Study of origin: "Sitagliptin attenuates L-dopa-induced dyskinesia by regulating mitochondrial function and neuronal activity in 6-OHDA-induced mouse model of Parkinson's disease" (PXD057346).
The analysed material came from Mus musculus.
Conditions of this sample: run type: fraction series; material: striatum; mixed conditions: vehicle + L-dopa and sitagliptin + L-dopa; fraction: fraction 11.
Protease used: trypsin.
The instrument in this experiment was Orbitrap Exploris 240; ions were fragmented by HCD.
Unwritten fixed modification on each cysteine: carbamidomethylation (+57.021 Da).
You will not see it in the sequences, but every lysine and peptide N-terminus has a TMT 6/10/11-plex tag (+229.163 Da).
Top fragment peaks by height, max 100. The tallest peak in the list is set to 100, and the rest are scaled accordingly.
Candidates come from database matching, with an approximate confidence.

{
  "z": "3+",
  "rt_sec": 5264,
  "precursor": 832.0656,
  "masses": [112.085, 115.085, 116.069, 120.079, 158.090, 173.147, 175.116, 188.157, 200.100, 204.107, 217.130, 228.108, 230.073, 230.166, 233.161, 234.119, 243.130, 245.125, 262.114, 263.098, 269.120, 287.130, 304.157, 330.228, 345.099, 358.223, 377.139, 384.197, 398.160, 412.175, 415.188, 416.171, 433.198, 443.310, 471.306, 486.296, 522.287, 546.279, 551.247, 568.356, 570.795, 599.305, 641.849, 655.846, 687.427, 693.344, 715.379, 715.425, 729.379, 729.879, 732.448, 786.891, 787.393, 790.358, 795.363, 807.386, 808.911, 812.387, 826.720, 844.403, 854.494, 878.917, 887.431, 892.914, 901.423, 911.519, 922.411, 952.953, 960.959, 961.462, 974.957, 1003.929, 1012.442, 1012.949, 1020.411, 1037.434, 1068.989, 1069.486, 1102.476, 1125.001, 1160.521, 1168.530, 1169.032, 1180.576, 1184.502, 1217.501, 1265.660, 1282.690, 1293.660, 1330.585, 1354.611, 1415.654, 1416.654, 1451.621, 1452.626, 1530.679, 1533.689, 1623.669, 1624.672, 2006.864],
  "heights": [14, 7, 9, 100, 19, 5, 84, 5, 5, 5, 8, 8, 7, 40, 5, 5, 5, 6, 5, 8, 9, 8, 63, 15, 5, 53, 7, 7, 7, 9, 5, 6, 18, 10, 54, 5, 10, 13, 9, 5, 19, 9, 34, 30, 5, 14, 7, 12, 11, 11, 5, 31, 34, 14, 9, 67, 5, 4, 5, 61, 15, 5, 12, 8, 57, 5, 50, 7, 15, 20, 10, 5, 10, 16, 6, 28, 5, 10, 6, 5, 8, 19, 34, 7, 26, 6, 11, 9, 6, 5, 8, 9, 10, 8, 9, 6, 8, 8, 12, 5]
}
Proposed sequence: QLPFRGDD(-h2o)GIFDDNFIEER - good, 85%
Precursor error: -15.1 ppm
Intensity explained: 77%
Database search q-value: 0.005
Protein: Sorting nexin 3 (Snx3, D3Z6Z0)
Protein positions: 78-96
Protein's organism: Mus musculus
Assigned peaks:
immonium R-NH3 112.085
immonium F 120.079
y1-NH3 158.090
y1 175.116
int. PF-CO 217.130
int. DN 230.073
intact tag 230.166
int. NF-CO 234.119
int. IE 243.130
int. PF 245.125
int. NF 262.114
int. FD 263.098
y2-NH3 287.130
y2 304.157
a1 330.228
int. DDN 345.099
b1 358.223
int. DNF 377.139
y3-H2O 415.188
y3-NH3 416.171
y3 433.198
a2 443.310
b2 471.306
b7^2 522.287
y4 546.279
b3 568.356
b8^2 570.795
b9^2 599.305
b10^2 655.846
a4 687.427
y5 693.344
b4 715.425
b11^2 729.379
b11^2+i 729.879
b12^2 786.891
b12^2+i 787.393
y6-NH3 790.358
y6 807.386
b13^2 844.403
b5-NH3 854.494
b14-NH3^2 892.914
b14^2 901.423
b6-NH3 911.519
y7 922.411
b15^2 974.957
y17-NH3^2 1003.929
y17^2 1012.442
y17^2+i 1012.949
y8-NH3 1020.411
y8 1037.434
y18^2 1068.989
y18^2+i 1069.486
b9-NH3 1180.576
y9 1184.502
b10-NH3 1293.660
y11 1354.611
y12 1451.621
y12+i 1452.626
y14 1623.669
y14+i 1624.672
y17-NH3 2006.864